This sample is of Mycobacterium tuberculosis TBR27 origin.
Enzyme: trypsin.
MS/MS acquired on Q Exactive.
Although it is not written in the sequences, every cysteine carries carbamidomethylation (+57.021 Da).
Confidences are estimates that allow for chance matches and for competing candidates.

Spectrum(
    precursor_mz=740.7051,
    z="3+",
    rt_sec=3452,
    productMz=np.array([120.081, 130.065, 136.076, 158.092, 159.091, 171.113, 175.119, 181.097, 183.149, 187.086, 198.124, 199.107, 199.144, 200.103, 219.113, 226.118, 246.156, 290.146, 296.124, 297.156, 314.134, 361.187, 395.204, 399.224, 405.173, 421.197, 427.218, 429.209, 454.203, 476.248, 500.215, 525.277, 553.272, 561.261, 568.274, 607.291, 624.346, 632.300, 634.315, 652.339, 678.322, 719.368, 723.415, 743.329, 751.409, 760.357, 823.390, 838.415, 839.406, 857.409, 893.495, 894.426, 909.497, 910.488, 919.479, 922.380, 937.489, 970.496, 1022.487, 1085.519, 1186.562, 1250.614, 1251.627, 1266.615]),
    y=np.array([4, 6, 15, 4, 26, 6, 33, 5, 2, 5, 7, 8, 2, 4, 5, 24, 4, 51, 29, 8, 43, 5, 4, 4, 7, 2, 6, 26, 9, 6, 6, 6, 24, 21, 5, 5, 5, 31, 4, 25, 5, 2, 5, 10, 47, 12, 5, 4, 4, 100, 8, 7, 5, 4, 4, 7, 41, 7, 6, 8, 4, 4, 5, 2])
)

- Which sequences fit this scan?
  SGTAHVVVWPTDLPQAGVDDR (high, 99%)

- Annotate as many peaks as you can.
  - y1-NH3, 158.092
- imm. W, 159.091
- PT-CO internal, 171.113
- y1, 175.119
- PT-H2O internal, 181.097
- PQ-CO internal, 198.124
- PT internal, 199.107
- VV internal, 199.144
- QA internal, 200.103
- PQ internal, 226.118
- y2, 290.146
- PTD-H2O internal, 296.124
- PQA internal, 297.156
- PTD internal, 314.134
- y3, 405.173
- PTDL internal, 427.218
- y8++, 429.209
- b5, 454.203
- WPTD internal, 500.215
- a6, 525.277
- b6, 553.272
- y5, 561.261
- PQAGVD internal, 568.274
- a7, 624.346
- y6, 632.300
- b7, 652.339
- a8, 723.415
- y7-NH3, 743.329
- b8, 751.409
- y7, 760.357
- y8-H2O, 839.406
- y8, 857.409
- a9, 909.497
- a9 isotope, 910.488
- b9-H2O, 919.479
- b9, 937.489
- y9, 970.496
- y10, 1085.519
- y11, 1186.562
- b12, 1250.614
- b12 isotope, 1251.627

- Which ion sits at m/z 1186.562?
  Identity of m/z 1186.562: y11 - the last 11 residues (TDLPQAGVDDR), charge 1+.

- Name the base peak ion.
  The peak at m/z 857.409 is y8: the last 8 residues (PQAGVDDR), charge 1+.

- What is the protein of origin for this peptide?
  Uncharacterized protein Rv1322 (Rv1322, P9WM27), residues 57 to 77.

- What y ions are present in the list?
  y1, y2, y3, y5, y6, y7, y8, y9, y10 and y11.